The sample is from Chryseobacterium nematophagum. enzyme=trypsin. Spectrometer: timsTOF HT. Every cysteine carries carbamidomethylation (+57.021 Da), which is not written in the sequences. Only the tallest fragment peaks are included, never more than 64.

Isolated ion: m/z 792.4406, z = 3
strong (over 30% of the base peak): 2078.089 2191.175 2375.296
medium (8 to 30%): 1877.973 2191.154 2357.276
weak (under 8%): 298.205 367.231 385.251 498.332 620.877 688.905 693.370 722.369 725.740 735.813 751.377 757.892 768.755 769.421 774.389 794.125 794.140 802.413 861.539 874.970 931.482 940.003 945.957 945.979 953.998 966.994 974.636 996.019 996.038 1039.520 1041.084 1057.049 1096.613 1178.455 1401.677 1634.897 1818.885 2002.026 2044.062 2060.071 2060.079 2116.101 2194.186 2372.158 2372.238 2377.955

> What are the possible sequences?
AIISLENEEHQHILFDLIIK (prob. 99%)

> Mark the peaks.
prec (2375.296); y18 (2191.175); y17 (2078.089); y15 (1877.973); y17³⁺ (693.370); b18 (2116.101); y7 (861.539); y16²⁺ (996.038); y13 (1634.897); y17-H2O (2060.079); y11²⁺ (688.905); y14²⁺ (874.970); b12 (1401.677); b13²⁺ (757.892); b5 (498.332); b4-H2O (367.231); y8 (974.636); b4 (385.251); y19³⁺ (768.755)